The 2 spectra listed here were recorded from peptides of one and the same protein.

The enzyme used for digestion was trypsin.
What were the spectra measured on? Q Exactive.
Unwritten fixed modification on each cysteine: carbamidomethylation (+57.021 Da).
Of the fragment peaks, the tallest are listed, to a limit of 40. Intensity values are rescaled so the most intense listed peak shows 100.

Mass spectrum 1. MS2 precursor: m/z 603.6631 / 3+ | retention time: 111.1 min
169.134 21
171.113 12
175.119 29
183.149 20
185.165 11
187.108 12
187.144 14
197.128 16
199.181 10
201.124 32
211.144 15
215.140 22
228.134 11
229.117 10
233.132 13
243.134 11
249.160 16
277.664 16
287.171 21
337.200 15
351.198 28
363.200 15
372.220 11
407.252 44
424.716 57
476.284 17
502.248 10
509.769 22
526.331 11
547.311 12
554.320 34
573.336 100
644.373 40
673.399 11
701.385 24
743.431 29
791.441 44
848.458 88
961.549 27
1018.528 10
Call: RLHFFM(+15.99)IGFAPLTSR
Estimated confidence: very high, 99%
Fragment assignments:
internal IG	171.113
y1	175.119
internal PL-CO	183.149
internal LT-CO	187.144
internal LT-H2O	197.128
internal PL	211.144
internal LT	215.140
b4²⁺	277.664
y5²⁺	287.171
b5²⁺	351.198
y3	363.200
b3	407.252
b6²⁺	424.716
y4	476.284
b8²⁺	509.769
b4	554.320
y5	573.336
y6	644.373
a5	673.399
b5	701.385
y7	791.441
y8	848.458
y9	961.549
b8	1018.528

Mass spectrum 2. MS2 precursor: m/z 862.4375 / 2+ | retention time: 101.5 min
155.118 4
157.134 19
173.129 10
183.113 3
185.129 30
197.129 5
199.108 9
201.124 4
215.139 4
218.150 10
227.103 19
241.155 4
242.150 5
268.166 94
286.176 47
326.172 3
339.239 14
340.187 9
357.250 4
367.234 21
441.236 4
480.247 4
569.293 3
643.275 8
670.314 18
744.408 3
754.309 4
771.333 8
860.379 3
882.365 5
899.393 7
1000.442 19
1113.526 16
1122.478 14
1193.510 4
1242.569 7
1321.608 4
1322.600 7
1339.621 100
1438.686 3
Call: ALTVPELTQQM(+31.99)FDAK
Estimated confidence: high, 90%
Fragment assignments:
a2	157.134
b2	185.129
internal VP	197.129
internal PE-CO	199.108
y2-NH3	201.124
internal LT	215.139
y2	218.150
internal PE	227.103
b3-H2O	268.166
b3	286.176
internal VPE	326.172
internal PEL	340.187
b4-H2O	367.234
internal PELT	441.236
y4	480.247
internal PELTQ	569.293
y5	643.275
y11²⁺	670.314
y6-NH3	754.309
y6	771.333
y7-NH3	882.365
y7	899.393
y8	1000.442
y9	1113.526
y10	1242.569
y11-H2O	1321.608
y11-NH3	1322.600
y11	1339.621
y12	1438.686

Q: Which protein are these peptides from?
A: Tubulin beta chain (A1YZ12).

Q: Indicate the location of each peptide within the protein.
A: RLHFFMIGFAPLTSR (247-261), ALTVPELTQQMFDAK (268-282).

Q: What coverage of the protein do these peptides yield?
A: 8% of the protein: 30 of 394 residues.